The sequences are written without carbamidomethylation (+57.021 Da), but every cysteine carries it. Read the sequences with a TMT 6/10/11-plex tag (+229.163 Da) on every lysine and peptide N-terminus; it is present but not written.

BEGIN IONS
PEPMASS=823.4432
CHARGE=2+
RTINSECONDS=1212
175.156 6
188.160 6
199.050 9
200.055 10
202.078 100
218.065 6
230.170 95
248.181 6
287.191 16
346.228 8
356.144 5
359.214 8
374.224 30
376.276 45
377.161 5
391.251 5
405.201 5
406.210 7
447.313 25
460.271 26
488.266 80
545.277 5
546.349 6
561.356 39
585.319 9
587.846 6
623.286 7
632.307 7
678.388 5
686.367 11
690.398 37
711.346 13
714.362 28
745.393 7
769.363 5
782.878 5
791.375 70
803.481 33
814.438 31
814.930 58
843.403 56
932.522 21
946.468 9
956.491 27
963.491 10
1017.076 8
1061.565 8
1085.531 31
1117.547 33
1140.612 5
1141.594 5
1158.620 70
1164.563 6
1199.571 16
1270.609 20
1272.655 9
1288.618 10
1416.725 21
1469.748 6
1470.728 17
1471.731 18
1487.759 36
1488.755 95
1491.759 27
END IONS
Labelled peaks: {"tag ion": 230.170, "b1": 287.191, "a2": 346.228, "int PEE": 356.144, "b2": 374.224, "y1": 376.276, "y2": 447.313, "a3": 460.271, "b3": 488.266, "y3": 561.356, "b4": 585.319, "a5": 686.367, "y4": 690.398, "b5": 714.362, "y5": 803.481, "parent-H2O++": 814.438, "parent-NH3++": 814.930, "b6": 843.403, "y6": 932.522, "b7": 956.491, "y7": 1061.565, "b8": 1085.531, "y8-H2O": 1140.612, "y8-NH3": 1141.594, "y8": 1158.620, "b9": 1199.571, "b10": 1270.609, "y9": 1272.655}
Top hit: GSNPEEIENAK [high]
Modified residues: only the fixed ones
Elemental formula: C64[13C]8H118N16[15N]2O25
Mass error: -0.4 ppm
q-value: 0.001
Protein match: Polysaccharide deacetylase (EU348_09115, A0A411DM22)
Neutral mass: 1644.872 Da
Residues whose order the peaks leave open: none

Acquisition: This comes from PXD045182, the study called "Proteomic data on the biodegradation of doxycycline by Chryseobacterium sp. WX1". The sample was taken from Chryseobacterium sp. P567. Experimental condition: strain: WX1; material: cells; time: 24 h; medium: doxycycline degradation medium. Digestion enzyme: trypsin. Instrument = Orbitrap Exploris 480; fragmentation = HCD.